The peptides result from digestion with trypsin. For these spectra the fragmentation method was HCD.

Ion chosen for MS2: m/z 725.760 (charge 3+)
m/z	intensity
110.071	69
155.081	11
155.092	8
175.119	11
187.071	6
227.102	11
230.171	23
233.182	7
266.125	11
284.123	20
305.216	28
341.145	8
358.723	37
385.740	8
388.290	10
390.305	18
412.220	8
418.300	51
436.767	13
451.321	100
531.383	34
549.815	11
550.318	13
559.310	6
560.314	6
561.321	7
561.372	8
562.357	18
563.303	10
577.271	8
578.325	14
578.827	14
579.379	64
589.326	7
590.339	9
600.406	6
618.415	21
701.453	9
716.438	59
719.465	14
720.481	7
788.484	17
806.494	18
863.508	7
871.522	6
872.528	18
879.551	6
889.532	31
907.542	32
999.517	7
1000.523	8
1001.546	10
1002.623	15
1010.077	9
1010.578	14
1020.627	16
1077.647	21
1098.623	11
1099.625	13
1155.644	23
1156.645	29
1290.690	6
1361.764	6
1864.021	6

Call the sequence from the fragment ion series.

Precursor m/z 725.760, charge 3+, neutral mass 2174.258 Da.

Reading the y ions from the C-terminus, with water plus a proton (19.018) as the start:
y1 451.321: +432.303 = K(+304.21)
y2 579.379: +128.058 = Q
y3 716.438: +137.059 = H
y? 872.528: +156.090 = maybe R, or G + V; order not shown
y? 1098.623: +226.095 = maybe E + P; order not shown
y? 1155.644: +57.021 = G
End of the y ladder to MH+: 1019.62 = residues left unassigned

The b-ion series, read from the N-terminus, with a start of 1.007 (one proton):
b1 418.300: +417.293 = L/I with the terminal +304.21
b2 531.383: +113.083 = L/I
b3 618.415: +87.032 = S
b4 719.465: +101.050 = T
b5 806.494: +87.029 = S
b6 907.542: +101.048 = T
b7 1020.627: +113.085 = L/I
b8 1077.647: +57.020 = G

Combined: [+304.2071]-LLSTSTLG(226.095 Da)(156.090 Da)HQK[+304.2071]. These steps give only the mass of each gap. Leu and Ile weigh the same, so both are written L.

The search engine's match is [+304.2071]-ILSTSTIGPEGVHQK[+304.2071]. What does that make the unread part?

226.095: PE, 226.095 by calculation
156.090: GV, 156.090 by calculation
The peptide's calculated mass is 2174.256 Da.

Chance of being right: 99%
Interpreted peaks:
y1 +K[+304.2071]: 451.32
y2 +Q: 579.38
y3 +H: 716.44
y3 2+: 358.72
y5 +GV: 872.53
y5 2+: 436.77
y7 +PE: 1098.62
y7 2+: 549.82
y8 +G: 1155.64
y8 2+: 578.33
b1 +[+304.2071]-I: 418.30
b2 +L: 531.38
b3 +S: 618.42
b4 +T: 719.47
b5 +S: 806.49
b6 +T: 907.54
b7 +I: 1020.63
b8 +G: 1077.65
y2-H2O: 561.37
y2-NH3: 562.36
b3-H2O: 600.41
b4-H2O: 701.45
b5-H2O: 788.48
b6-H2O: 889.53
b7-H2O: 1002.62
a1: 390.31
a6: 879.55
int GP: 155.08
int EG: 187.07
int PE: 227.10
int HQ: 266.13
int GPE: 284.12
int GPEG: 341.15
imm. H: 110.07
intact tag: 305.22
y7 2+ isotope: 550.32
y8 2+ isotope: 578.83
y7 isotope: 1099.63
y8 isotope: 1156.65